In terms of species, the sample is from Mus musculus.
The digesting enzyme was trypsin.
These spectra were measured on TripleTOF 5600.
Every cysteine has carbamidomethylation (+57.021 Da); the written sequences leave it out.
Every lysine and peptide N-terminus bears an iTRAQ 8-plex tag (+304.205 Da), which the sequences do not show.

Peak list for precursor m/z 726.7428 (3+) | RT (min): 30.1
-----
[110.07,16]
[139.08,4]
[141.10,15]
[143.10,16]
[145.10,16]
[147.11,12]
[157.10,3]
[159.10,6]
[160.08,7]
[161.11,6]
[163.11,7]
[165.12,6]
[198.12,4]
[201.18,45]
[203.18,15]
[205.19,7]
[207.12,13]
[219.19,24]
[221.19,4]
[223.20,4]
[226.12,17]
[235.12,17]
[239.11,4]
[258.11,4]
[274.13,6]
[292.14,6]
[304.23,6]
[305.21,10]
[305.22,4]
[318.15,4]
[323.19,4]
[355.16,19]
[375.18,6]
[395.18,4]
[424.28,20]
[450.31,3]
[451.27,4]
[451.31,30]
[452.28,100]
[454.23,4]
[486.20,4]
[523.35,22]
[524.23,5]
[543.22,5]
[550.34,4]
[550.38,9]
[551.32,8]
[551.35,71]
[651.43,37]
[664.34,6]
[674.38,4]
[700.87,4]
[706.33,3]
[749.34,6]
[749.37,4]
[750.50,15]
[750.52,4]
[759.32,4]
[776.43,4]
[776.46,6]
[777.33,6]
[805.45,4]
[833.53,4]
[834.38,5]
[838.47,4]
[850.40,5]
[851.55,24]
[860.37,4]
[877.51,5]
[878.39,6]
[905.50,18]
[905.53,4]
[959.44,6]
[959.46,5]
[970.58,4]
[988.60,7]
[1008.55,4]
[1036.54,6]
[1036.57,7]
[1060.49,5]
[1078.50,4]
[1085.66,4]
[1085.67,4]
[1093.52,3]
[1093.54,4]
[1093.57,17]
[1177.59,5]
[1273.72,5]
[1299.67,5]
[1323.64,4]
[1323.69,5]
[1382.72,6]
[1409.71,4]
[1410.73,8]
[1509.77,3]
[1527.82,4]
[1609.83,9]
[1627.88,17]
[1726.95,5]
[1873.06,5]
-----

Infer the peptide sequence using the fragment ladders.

From precursor m/z 726.7428 and charge 3+, the neutral mass comes to 2177.207 Da.

y series, C-terminal residue first, counted from water plus a proton (19.018):
y1 451.31: +432.29 = K(+304.21)
y2 550.38: +99.07 = V
y3 651.43: +101.05 = T
y4 750.50: +99.07 = V
y5 851.55: +101.05 = T
y6 988.60: +137.05 = H
y7 1085.66: +97.06 = P
y9 1273.72: +188.06 = a gap consistent with G + M, or S + T
y 1627.88: +354.16 = an unread stretch
y 1726.95: +99.07 = V
Remainder from the last y ion to MH+: 451.26 = F with the terminal +304.21

The b ladder begins at 1.007 (a proton) and is read from the N-terminus:
b1 452.28: +451.27 = F with the terminal +304.21
b2 551.35: +99.07 = V
b4 776.46: +225.11 = a gap consistent with P + Q
b5 905.50: +129.04 = E
b6 1036.54: +131.04 = M
b7 1093.57: +57.03 = G

Combined: FV[gap 225.11]EMGPHTVTVK. These steps give only the mass of each gap.

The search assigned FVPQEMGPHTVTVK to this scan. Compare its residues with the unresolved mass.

Gap 225.11 -> PQ (225.111)
The peptide's calculated mass is 2177.213 Da.

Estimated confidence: high, 99%
Ion assignments: b1 (452.28), b2 (551.35), y3 (651.43), y1 (451.31), y5 (851.55), a2 (523.35), a1 (424.28), PQE internal (355.16), b5 (905.50), PQ internal (226.12), PH internal (235.12), b7 (1093.57), y12 (1627.88), y4 (750.50), y2 (550.38), b10-H2O (1410.73), y6 (988.60), b4 (776.46), GPH internal (292.14), b9²⁺ (664.34), b6 (1036.54), PQEMG internal (543.22), y13 (1726.95), y9 (1273.72), a5 (877.51), PQEM internal (486.20), VPQE internal (454.23), y5-H2O (833.53), PQ-CO internal (198.12), y6-H2O (970.58), a6 (1008.55), y7 (1085.66), b11-H2O (1509.77)